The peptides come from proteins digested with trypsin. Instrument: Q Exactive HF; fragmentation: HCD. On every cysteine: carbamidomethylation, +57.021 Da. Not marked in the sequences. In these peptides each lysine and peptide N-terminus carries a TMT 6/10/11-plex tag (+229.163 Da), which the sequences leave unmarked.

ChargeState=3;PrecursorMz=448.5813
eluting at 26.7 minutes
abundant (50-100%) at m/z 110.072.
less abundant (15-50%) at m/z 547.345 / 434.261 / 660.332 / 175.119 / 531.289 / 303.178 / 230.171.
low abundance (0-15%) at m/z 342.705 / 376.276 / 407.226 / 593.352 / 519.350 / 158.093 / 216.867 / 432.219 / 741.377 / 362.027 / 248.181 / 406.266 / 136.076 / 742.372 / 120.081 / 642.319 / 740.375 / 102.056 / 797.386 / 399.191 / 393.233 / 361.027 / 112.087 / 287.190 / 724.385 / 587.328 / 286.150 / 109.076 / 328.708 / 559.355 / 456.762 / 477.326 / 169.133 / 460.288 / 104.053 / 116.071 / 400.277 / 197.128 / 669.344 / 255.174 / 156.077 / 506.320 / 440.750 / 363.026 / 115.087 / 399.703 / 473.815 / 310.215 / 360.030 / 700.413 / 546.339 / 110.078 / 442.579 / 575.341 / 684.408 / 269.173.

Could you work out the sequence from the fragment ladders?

The precursor's neutral mass is 1342.722 Da, given m/z 448.5813 and charge 3+.

y series, reading in from the C-terminus, initial value water plus a proton (19.018):
y1 175.119: +156.101 = R
y2 303.178: +128.059 = Q
y3 432.219: +129.041 = E
y4 531.289: +99.070 = V
y5 660.332: +129.043 = E
y6 797.386: +137.054 = H
Subtracting the last y ion from MH+: 546.34 = a gap, not read here

b-ion ladder, read starting at the N-terminus, from a single proton (1.007):
b1 287.190: +286.183 = G with the terminal +229.16
b2 434.261: +147.071 = F
b3 547.345: +113.084 = L/I
b4 684.408: +137.063 = H

The sequence assigned to this spectrum is GFLHEVEQR, and its computed mass is 1342.720 Da. The masses do not tell L from I, so that choice is not read from the ladders.

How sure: 99%
Annotated peaks: {"110.072": "imm. H", "547.345": "b3", "434.261": "b2", "660.332": "y5", "175.119": "y1", "531.289": "y4", "303.178": "y2", "230.171": "cleaved tag", "342.705": "b4(2+)", "407.226": "b5(2+)", "519.350": "a3", "158.093": "y1-NH3", "432.219": "y3", "406.266": "a2", "120.081": "imm. F", "642.319": "y5-H2O", "102.056": "imm. E", "797.386": "y6", "112.087": "imm. R-NH3", "287.190": "b1", "286.150": "y2-NH3", "456.762": "b6(2+)", "442.579": "parent-H2O(3+)", "684.408": "b4"}